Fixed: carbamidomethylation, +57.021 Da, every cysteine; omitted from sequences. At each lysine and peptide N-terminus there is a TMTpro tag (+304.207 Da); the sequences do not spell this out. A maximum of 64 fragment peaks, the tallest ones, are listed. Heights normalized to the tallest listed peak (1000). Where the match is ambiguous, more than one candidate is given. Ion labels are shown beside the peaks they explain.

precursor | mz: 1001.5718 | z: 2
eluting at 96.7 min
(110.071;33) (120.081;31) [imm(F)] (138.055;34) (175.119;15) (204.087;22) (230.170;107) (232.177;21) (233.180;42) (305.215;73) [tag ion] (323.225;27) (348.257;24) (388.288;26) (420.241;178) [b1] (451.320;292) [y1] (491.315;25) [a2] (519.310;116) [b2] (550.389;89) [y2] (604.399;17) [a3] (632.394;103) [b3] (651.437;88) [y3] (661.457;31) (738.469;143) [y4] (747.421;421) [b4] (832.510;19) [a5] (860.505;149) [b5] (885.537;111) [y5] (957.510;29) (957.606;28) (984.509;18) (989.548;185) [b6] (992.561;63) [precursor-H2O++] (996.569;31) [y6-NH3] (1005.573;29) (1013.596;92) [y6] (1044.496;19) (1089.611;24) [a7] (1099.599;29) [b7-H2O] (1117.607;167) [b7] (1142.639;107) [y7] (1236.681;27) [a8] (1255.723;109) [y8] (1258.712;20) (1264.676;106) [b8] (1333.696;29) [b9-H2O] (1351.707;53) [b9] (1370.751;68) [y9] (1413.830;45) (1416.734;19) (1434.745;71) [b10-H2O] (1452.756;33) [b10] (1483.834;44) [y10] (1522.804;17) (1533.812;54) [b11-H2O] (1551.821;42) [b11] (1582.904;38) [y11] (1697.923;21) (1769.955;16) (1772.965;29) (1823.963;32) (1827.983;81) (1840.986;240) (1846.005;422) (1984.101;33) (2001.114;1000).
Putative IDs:
1) DVLDIEQFSTVK (secure, 99%)
Mods: only the fixed ones
Elemental formula: C78[13C]14H150N16[15N]4O28
Backbone bonds with an ion: 11 of 11
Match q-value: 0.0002

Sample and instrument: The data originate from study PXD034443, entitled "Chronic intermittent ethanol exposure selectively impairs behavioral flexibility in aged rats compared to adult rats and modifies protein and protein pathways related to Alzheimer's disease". The sample analysed here came from Rattus norvegicus. The sample: material: hippocampus; time: young adult (8 weeks old at start); tmt mix: ethanol gavage and water gavage rats; fraction: 1. Enzyme used for proteolysis: trypsin. Acquisition was done on Q Exactive HF.